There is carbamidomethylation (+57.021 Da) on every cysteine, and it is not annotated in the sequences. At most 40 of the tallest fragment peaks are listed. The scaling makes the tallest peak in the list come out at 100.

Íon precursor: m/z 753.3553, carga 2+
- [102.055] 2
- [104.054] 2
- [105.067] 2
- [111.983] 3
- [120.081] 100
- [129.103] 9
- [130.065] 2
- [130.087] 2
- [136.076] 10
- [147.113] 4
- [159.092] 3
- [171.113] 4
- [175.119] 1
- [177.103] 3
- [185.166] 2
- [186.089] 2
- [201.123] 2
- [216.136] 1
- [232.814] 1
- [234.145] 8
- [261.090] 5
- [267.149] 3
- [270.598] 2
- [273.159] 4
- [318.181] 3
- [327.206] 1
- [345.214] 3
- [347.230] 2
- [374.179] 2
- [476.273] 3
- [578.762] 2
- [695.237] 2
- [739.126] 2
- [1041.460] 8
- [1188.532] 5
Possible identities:
1) LGFFSSMEMEISK [very strong, 99%]
Mods: none | Chemical formula: C67H104N14O21S2 | Calculated monoisotopic mass: 1504.6942 Da | Precursor error: +1.2 ppm | Intensity explained: 76% | Backbone bonds with an ion: 7 of 12 | Measured neutral mass: 1504.696 Da | Order taken from the database: L1-G2, S5-M9
Assignments: imm F at 120.081, y1-H2O at 129.103, y2 at 234.145, y9 at 1041.460, int ME at 261.090, y10 at 1188.532, b2 at 171.113, y1 at 147.113, y4 at 476.273, b3 at 318.181, imm M at 104.054, y3 at 347.230, y1-NH3 at 130.087, int IS at 201.123, imm E at 102.055, y2-H2O at 216.136

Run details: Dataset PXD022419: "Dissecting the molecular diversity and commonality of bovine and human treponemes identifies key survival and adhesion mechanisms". Recorded for this sample: organism: Treponema pedis; material: cell pellet. Proteins were proteolysed with trypsin. Instrument of acquisition: Q Exactive.